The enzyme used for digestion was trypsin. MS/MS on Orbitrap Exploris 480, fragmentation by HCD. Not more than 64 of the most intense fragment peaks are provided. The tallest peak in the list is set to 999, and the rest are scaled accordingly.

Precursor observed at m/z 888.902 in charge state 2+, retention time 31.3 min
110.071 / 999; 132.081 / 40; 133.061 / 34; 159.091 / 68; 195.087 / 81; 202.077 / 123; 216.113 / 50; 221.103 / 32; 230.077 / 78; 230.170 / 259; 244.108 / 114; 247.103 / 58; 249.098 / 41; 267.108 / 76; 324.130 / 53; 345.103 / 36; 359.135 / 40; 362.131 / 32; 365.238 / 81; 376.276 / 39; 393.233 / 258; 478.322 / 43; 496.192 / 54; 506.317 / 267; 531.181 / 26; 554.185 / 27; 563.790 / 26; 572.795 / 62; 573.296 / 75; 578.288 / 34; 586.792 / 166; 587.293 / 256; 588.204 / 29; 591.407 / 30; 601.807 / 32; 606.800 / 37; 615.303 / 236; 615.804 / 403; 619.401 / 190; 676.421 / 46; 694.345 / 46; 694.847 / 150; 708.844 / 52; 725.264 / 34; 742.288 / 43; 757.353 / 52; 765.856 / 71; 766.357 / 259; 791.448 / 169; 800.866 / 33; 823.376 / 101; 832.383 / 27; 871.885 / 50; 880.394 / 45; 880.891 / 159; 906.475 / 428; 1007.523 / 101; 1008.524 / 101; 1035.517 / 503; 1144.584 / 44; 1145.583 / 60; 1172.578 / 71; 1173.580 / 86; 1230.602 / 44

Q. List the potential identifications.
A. [+229.1629]-YLIGDDEHGWDNN - 99%

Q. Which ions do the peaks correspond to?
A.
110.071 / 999 [Imm-H]; 132.081 / 40 [unassigned]; 133.061 / 34 [y1]; 159.091 / 68 [Imm-W]; 195.087 / 81 [internal HG]; 202.077 / 123 [unassigned]; 216.113 / 50 [internal GW-28]; 221.103 / 32 [unassigned]; 230.077 / 78 [y2-17]; 230.170 / 259 [whole tag]; 244.108 / 114 [internal GW]; 247.103 / 58 [y2]; 249.098 / 41 [internal EH-18]; 267.108 / 76 [internal EH]; 324.130 / 53 [internal EHG]; 345.103 / 36 [y3-17]; 359.135 / 40 [internal GWD]; 362.131 / 32 [y3]; 365.238 / 81 [a1]; 376.276 / 39 [unassigned]; 393.233 / 258 [b1]; 478.322 / 43 [a2]; 496.192 / 54 [internal HGWD]; 506.317 / 267 [b2]; 531.181 / 26 [y4-17]; 554.185 / 27 [unassigned]; 563.790 / 26 [unassigned]; 572.795 / 62 [unassigned]; 573.296 / 75 [unassigned]; 578.288 / 34 [unassigned]; 586.792 / 166 [b8^2]; 587.293 / 256 [unassigned]; 588.204 / 29 [y5-17]; 591.407 / 30 [a3]; 601.807 / 32 [unassigned]; 606.800 / 37 [unassigned]; 615.303 / 236 [b9^2]; 615.804 / 403 [unassigned]; 619.401 / 190 [b3]; 676.421 / 46 [b4]; 694.345 / 46 [unassigned]; 694.847 / 150 [unassigned]; 708.844 / 52 [unassigned]; 725.264 / 34 [y6-17]; 742.288 / 43 [y6]; 757.353 / 52 [unassigned]; 765.856 / 71 [b11^2]; 766.357 / 259 [unassigned]; 791.448 / 169 [b5]; 800.866 / 33 [unassigned]; 823.376 / 101 [unassigned]; 832.383 / 27 [unassigned]; 871.885 / 50 [unassigned]; 880.394 / 45 [p-17^2]; 880.891 / 159 [unassigned]; 906.475 / 428 [b6]; 1007.523 / 101 [a7]; 1008.524 / 101 [a7 13C]; 1035.517 / 503 [b7]; 1144.584 / 44 [a8]; 1145.583 / 60 [a8 13C]; 1172.578 / 71 [b8]; 1173.580 / 86 [b8 13C]; 1230.602 / 44 [unassigned]

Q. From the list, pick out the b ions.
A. b1, b2, b3, b4, b5, b6, b7, b8, b9 and b11.

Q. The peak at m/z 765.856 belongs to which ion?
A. The m/z 765.856 peak is b11^2, meaning the first 11 residues (YLIGDDEHGWD), charge 2+.

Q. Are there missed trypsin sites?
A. Missed sites: 0.

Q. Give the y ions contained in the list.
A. y1, y2, y3 and y6.